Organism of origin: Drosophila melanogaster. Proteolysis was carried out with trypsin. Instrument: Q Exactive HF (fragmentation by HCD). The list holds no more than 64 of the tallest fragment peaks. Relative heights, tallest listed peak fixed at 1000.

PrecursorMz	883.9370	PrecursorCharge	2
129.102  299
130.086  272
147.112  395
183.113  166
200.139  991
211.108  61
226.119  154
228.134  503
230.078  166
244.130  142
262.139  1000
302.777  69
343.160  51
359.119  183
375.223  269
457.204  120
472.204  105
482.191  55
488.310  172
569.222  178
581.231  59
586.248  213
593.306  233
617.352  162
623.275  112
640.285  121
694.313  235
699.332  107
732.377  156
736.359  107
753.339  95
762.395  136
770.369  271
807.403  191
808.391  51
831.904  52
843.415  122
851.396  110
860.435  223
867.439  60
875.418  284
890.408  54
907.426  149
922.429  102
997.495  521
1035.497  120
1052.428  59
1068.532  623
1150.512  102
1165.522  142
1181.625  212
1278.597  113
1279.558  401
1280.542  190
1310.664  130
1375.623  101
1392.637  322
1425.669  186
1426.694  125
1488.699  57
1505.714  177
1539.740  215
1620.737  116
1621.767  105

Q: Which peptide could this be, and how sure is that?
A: NLNDEIAHQDELIN[Deamidated]K [firm]

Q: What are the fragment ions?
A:
147.11,y1
262.14,y2
375.22,y3
488.31,y4
617.35,y5
732.38,y6
860.44,y7
997.50,y8
1068.53,y9
1181.63,y10
1310.66,y11
1425.67,y12
1539.74,y13
228.13,b2
457.20,b4
586.25,b5
699.33,b6
770.37,b7
907.43,b8
1035.50,b9
1150.51,b10
1279.56,b11
640.29,b11++
1392.64,b12
1505.71,b13
1620.74,b14
129.10,y1-H2O
130.09,y1-NH3
244.13,y2-H2O
843.42,y7-NH3
211.11,b2-NH3
569.22,b5-NH3
753.34,b7-NH3
890.41,b8-NH3
1375.62,b12-NH3
1488.70,b13-NH3
200.14,a2
875.42,precursor-NH3++
230.08,int(ND)
343.16,int(LND)
359.12,int(NDE)
472.20,int(LNDE)